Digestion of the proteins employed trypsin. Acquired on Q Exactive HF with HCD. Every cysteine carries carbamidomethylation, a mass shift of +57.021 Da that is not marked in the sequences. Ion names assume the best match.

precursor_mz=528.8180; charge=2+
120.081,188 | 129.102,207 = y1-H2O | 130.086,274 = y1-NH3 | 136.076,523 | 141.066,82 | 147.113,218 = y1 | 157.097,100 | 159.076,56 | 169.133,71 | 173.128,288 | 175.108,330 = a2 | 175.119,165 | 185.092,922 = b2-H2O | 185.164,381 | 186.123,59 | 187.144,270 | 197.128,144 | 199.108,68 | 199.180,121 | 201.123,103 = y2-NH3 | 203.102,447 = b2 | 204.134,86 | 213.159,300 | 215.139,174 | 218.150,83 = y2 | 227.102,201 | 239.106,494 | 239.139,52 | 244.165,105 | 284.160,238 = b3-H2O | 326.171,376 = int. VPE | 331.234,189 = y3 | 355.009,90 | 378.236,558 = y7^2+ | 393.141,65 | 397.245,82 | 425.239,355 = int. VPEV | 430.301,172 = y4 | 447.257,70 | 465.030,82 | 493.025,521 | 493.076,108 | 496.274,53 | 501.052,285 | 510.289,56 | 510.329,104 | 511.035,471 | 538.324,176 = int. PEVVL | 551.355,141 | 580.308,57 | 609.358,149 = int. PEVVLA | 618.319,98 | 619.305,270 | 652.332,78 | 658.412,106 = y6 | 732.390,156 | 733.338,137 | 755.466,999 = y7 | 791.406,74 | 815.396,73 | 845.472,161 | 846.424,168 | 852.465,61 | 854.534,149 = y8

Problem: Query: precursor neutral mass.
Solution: First m/z − 1.00728, then × 2: 1055.621 Da.

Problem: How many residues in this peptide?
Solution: It has 10 residues.

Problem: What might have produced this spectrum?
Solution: TTVPEVVLAK [99%]